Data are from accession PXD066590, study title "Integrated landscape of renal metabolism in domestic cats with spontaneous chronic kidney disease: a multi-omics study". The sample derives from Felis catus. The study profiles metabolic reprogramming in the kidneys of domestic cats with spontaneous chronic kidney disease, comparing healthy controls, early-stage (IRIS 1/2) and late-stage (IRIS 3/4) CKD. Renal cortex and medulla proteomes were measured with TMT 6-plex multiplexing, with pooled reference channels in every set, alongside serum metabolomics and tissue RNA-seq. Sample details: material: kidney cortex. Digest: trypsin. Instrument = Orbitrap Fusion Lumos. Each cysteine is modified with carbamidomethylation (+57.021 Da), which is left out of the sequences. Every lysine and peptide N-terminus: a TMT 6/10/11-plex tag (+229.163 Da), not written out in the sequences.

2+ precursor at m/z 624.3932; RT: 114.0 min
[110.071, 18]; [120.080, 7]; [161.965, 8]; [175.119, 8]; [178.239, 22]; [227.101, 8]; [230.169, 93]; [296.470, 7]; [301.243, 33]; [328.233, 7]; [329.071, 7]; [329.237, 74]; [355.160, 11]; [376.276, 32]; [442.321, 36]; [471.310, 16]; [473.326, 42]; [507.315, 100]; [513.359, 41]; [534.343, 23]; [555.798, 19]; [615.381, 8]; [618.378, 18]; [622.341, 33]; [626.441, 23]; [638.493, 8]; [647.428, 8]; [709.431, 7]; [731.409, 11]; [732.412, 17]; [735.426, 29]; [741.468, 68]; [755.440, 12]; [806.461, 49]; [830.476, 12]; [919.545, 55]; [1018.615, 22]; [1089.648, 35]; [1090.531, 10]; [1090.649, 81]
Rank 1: VLALDMK [99%]
Modified residues: only the fixed ones; Elemental formula: C51[13C]8H104N10[15N]2O14S; Monoisotopic mass: 1246.7725 Da; Share of listed intensity explained: 60%; Backbone bonds with an ion: 6 of 6; Source protein: AB hydrolase-1 domain-containing protein (EPHX2, A0ABI7ZL20); Species: Felis catus; Order not shown by the fragments: none
Fragment ions:
whole tag	230.169
a1	301.243
b1	329.237
y1	376.276
b2	442.321
y2	507.315
b3	513.359
precursor-H2O++	615.381
y3	622.341
b4	626.441
y4	735.426
b5	741.468
y5	806.461
y6	919.545
Looks chimeric with: QLFHPEQLITGK (3+), giving b2 471.310, y3 534.343, b3 618.378, y4 647.428, b4 755.440